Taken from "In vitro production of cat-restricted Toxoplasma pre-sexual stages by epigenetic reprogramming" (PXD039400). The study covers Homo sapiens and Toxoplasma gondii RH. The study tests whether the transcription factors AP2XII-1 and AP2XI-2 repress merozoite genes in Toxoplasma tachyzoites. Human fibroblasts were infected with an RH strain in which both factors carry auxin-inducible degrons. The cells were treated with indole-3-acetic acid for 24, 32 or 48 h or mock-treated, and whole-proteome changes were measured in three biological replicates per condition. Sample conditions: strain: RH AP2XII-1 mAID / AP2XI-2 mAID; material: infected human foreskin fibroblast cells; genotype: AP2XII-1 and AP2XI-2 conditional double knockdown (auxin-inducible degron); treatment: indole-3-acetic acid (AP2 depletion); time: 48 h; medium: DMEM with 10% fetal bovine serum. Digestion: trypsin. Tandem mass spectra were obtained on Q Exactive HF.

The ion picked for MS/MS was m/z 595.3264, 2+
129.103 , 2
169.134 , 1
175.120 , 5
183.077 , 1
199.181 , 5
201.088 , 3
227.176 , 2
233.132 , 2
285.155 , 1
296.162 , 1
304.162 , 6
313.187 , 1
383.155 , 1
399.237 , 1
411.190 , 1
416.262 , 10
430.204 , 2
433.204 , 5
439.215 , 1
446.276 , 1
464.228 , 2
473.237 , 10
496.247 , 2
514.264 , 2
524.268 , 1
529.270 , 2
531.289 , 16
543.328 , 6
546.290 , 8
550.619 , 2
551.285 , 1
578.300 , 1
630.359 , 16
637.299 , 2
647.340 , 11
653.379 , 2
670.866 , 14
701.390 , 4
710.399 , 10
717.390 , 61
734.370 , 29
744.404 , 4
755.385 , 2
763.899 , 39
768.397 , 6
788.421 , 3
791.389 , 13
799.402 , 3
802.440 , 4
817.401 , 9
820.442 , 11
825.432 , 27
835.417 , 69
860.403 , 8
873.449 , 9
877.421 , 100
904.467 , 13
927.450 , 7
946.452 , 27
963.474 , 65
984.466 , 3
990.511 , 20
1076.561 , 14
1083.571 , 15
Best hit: LLQTSTLEER - 0.99
Chemical formula: C50H88N14O19
Precursor error: +2.7 ppm
Protein match: glutamate-5-semialdehyde dehydrogenase (BN1205_017830, B9PHW6)
Organism: Toxoplasma gondii
Residues whose order the peaks leave open: none
Peak assignments:
- y7, 835.417
- y8, 963.474
- y6, 734.370
- y8-NH3, 946.452
- y9, 1076.561
- y5, 647.340
- y8-H2O++, 473.237
- y7-H2O, 817.401
- y4, 546.290
- y2, 304.162
- y3, 433.204
- a2, 199.181
- y1, 175.120
- b2, 227.176
Likely interfering peptide: M[Oxidation]LGETRPLESNPGTLR, charge 3, m/z 596.31; its peaks: y4 446.276, y5 543.328, y7 744.404, y8 873.449